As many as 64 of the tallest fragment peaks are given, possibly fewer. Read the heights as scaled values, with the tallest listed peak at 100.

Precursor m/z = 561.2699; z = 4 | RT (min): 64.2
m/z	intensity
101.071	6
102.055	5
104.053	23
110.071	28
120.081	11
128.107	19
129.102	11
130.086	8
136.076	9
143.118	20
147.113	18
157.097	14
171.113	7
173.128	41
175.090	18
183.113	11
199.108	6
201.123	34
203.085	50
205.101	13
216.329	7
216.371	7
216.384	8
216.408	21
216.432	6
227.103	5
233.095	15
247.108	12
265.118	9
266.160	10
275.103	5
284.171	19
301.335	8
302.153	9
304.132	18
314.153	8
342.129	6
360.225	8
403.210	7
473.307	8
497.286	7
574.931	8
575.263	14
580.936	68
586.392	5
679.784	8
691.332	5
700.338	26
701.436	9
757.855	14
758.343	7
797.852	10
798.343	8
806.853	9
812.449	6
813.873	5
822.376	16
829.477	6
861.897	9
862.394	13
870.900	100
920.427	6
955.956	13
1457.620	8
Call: VTMAVPEDLREACSNENVHK (99%)
Modified residues: none
Bonds covered: 10 of 19
Observed mass: 2241.050 Da
Residues whose order the peaks leave open: V1-T2, L9-E16, N17-V18
Fragment annotation: 102.06 (immonium E) | 104.05 (immonium M) | 110.07 (immonium H) | 129.10 (y1-H2O) | 130.09 (y1-NH3) | 143.12 (AV-CO internal) | 147.11 (y1) | 171.11 (AV internal) | 173.13 (a2) | 175.09 (MA-CO internal) | 183.11 (b2-H2O) | 199.11 (PE-CO internal) | 201.12 (b2) | 203.09 (MA internal) | 205.10 (TM-CO internal) | 227.10 (PE internal) | 233.10 (TM internal) | 266.16 (y2-H2O) | 284.17 (y2) | 302.15 (MAV internal) | 304.13 (TMA internal) | 314.15 (b3-H2O) | 342.13 (PED internal) | 497.29 (y4) | 580.94 (y15³⁺) | 691.33 (y12-H2O²⁺) | 700.34 (y12²⁺) | 757.86 (y13²⁺) | 822.38 (y14²⁺) | 861.90 (y15-H2O²⁺) | 862.39 (y15-NH3²⁺) | 870.90 (y15²⁺) | 920.43 (y16²⁺) | 955.96 (y17²⁺)
Apparently also in the isolation window: EYQDLLNVK (2+, m/z 561.30): 360.23 (y3) | 473.31 (y4) | 586.39 (y5) | 829.48 (y7)

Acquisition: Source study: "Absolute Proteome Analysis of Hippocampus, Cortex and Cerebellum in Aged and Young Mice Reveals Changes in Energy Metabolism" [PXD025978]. Species: Mus musculus. The protein sample was treated with trypsin for digestion. Mass spectrometer Q Exactive HF, fragmentation HCD.